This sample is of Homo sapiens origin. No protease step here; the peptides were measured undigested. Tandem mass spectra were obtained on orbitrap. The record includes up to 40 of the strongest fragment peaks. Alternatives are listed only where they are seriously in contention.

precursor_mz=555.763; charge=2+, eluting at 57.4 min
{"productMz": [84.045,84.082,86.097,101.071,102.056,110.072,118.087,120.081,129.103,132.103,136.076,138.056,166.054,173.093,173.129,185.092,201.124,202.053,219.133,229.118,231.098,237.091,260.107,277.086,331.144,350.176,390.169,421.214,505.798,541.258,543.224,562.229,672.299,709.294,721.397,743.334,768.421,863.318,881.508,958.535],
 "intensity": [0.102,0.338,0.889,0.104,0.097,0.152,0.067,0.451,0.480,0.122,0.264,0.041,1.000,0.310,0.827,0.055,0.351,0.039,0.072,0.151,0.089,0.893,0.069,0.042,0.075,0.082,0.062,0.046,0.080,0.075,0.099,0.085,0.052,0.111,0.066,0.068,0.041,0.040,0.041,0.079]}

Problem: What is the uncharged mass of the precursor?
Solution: Using (m/z − 1.00728) × 2, the mass is 1109.511 Da.

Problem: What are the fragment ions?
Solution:
166.054: y1 +M(+15.99)
237.091: y2 +A
350.176: y3 +I
421.214: y4 +A
201.124: b2 +TV
173.093: y2-64
541.258: b6-18
672.299: b7-18
173.129: a2
231.098: internal TE
260.107: internal AGM
331.144: internal AGMA
84.045: E-18 immonium
86.097: L/I immonium
102.056: E immonium

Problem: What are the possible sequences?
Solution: TVTEAGMAIAM(+15.99)
Confidence in the match: 0.90
Other contenders: SPMSISSALAM(+15.99) [0.10]
The evidence is split between these peptides.

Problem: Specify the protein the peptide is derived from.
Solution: Inosine-5'-monophosphate dehydrogenase 2 (IMPDH2, P12268), residues 72 to 82.

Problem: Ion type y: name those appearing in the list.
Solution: y1, y2, y3 and y4.

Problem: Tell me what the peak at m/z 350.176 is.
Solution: m/z 350.176 represents y3, namely the last 3 residues (IAM), charge 1+.